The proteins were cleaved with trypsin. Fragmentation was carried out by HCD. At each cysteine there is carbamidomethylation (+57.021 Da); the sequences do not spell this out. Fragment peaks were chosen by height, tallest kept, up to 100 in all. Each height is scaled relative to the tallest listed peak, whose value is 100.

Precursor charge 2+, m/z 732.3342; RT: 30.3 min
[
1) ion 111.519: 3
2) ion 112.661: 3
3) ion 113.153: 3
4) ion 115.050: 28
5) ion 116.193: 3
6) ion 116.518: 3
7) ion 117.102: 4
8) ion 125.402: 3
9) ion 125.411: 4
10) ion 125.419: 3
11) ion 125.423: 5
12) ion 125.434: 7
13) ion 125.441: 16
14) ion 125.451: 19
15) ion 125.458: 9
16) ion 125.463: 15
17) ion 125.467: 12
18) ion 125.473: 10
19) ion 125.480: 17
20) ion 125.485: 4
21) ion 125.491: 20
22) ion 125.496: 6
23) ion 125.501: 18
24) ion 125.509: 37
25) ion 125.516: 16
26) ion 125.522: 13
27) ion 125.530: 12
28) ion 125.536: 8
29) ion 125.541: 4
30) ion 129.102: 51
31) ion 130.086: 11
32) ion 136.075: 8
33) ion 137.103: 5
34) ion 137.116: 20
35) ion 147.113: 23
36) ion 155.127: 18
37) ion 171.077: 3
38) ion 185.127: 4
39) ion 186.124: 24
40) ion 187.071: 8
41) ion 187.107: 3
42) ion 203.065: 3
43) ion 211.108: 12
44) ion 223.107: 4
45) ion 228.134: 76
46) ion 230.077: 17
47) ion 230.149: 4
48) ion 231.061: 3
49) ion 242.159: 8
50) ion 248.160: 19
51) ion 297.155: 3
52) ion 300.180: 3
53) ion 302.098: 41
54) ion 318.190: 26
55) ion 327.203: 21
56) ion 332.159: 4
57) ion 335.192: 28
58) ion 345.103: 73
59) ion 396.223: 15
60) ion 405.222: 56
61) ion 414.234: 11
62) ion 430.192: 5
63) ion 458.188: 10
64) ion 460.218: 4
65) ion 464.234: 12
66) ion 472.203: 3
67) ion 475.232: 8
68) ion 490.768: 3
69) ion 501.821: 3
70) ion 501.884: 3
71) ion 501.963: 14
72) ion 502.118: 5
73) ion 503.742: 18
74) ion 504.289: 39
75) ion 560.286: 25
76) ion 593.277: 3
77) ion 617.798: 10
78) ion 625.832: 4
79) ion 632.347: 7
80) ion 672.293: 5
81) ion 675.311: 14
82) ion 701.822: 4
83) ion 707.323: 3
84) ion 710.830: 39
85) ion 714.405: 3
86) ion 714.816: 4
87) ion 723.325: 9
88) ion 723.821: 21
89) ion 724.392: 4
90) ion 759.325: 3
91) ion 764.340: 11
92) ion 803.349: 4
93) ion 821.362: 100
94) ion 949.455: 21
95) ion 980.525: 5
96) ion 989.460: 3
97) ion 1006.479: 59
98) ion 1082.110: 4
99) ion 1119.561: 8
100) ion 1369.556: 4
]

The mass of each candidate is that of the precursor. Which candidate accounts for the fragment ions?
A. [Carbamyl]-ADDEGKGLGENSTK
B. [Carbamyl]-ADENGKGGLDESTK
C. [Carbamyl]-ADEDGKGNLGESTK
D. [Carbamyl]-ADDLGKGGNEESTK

D - [Carbamyl]-ADDLGKGGNEESTK.

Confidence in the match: 0.99
Fragment assignments: b1 = 115.05, y1-H2O = 129.10, y1-NH3 = 130.09, y1 = 147.11, b2 = 230.08, y2-H2O = 230.15, y2 = 248.16, y3 = 335.19, b3 = 345.10, internal-DLGK = 414.23, a4 = 430.19, b4 = 458.19, y4 = 464.23, y9(2+) = 475.23, y10(2+) = 503.74, y11(2+) = 560.29, y5 = 593.28, y12(2+) = 617.80, y13(2+) = 675.31, y6 = 707.32, parent-H2O(2+) = 723.33, parent-NH3(2+) = 723.82, y7 = 764.34, y8-H2O = 803.35, y8 = 821.36, y9 = 949.46, y10-NH3 = 989.46, y10 = 1006.48, y11 = 1119.56